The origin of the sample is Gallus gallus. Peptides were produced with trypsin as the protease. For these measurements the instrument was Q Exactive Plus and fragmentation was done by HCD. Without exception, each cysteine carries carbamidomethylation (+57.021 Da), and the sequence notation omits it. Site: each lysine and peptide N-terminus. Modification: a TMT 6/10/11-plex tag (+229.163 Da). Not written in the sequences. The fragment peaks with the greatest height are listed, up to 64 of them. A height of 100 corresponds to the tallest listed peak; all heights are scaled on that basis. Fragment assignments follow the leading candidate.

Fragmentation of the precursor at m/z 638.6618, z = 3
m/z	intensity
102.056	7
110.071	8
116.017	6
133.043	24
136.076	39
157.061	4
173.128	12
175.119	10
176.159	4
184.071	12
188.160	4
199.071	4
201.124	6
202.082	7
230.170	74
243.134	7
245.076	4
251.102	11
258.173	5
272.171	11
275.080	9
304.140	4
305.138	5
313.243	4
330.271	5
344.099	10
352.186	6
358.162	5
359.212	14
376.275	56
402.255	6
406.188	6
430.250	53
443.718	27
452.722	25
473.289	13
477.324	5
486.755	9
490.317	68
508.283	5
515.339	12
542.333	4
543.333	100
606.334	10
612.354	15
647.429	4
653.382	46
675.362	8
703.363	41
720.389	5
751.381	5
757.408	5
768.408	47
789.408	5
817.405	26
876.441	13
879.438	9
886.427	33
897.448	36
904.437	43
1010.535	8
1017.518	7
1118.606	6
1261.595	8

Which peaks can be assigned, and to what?
m/z 543.333: b3
m/z 230.170: tag ion
m/z 490.317: y2
m/z 376.275: y1
m/z 430.250: b2
m/z 768.408: y4
m/z 653.382: y3
m/z 904.437: b6
m/z 703.363: b4
m/z 136.076: imm. Y
m/z 897.448: y5
m/z 886.427: b6-H2O
m/z 817.405: b5
m/z 133.043: imm. C(cam)
m/z 359.212: b1
m/z 473.289: y2-NH3
m/z 876.441: a6
m/z 184.071: int NS-H2O
m/z 515.339: a3
m/z 173.128: int SL-CO
m/z 275.080: int CN
m/z 879.438: y5-H2O
m/z 1261.595: b9
m/z 1010.535: y6
m/z 202.082: int NS
m/z 102.056: imm. E
m/z 243.134: int LE
m/z 1017.518: b7
m/z 402.255: a2
m/z 201.124: int SL
m/z 789.408: a5
m/z 751.381: y4-NH3
m/z 358.162: int LED
m/z 245.076: int ED

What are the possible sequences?
EAICNSLEDYNK (99%)

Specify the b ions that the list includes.
b1, b2, b3, b4, b5, b6, b7 and b9.